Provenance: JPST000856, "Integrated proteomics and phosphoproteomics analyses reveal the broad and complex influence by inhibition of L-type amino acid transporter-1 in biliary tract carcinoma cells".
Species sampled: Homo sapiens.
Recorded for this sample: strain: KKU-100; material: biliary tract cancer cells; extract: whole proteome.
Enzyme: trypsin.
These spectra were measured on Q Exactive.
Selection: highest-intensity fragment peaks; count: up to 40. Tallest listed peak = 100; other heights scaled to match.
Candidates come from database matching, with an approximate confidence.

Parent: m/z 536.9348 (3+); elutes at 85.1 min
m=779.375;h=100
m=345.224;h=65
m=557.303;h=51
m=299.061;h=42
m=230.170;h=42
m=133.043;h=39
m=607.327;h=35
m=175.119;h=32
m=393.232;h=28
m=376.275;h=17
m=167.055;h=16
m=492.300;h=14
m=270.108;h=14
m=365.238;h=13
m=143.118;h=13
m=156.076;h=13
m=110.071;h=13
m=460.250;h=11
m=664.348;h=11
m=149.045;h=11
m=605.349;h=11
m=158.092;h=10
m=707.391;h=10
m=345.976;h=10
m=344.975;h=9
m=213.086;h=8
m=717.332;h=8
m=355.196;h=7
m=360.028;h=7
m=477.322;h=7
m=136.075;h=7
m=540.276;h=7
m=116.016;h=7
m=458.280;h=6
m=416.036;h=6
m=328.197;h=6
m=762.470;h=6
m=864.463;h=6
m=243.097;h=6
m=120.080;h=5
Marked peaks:
* 779.375 = b5+
* 345.224 = y3+
* 557.303 = y5+
* 230.170 = whole tag
* 133.043 = imm(C(cam))
* 607.327 = b3+
* 175.119 = y1+
* 393.232 = b1+
* 492.300 = b2+
* 270.108 = int PDG
* 365.238 = a1+
* 460.250 = y4+
* 664.348 = b4+
* 158.092 = y1-NH3+
* 213.086 = int PD
* 717.332 = y6+
* 136.075 = imm(Y)
* 540.276 = y5-NH3+
* 328.197 = y3-NH3+
Suggested sequence: (+229.16)-YVDGDLC(+57.02)PDGIR
Match probability: 0.99
Precursor mass error: +0.6 ppm
Matched intensity: 69%
Bond coverage: 10 of 11
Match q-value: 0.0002
From protein: Cation-independent mannose-6-phosphate receptor (IGF2R, P11717)
Location: 1455-1466
Order not fixed by the main ion series: G10-I11